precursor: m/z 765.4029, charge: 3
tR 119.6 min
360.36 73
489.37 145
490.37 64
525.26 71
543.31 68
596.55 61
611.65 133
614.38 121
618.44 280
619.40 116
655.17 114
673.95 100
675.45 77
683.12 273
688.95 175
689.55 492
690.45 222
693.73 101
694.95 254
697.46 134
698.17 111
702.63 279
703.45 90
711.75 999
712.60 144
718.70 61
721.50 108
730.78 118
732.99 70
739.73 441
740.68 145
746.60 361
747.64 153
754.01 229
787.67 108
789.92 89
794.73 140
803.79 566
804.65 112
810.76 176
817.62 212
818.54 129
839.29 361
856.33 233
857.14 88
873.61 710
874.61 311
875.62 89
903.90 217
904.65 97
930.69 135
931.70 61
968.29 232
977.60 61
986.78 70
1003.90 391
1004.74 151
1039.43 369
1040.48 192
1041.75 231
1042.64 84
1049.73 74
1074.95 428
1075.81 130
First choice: unassigned
Precursor neutral mass: 2293.187 Da

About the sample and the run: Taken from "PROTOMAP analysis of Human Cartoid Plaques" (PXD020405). The sample material stems from Homo sapiens. Enzyme used for proteolysis: trypsin. Fragmentation | CID. Fragment tolerance: 0.5 m/z.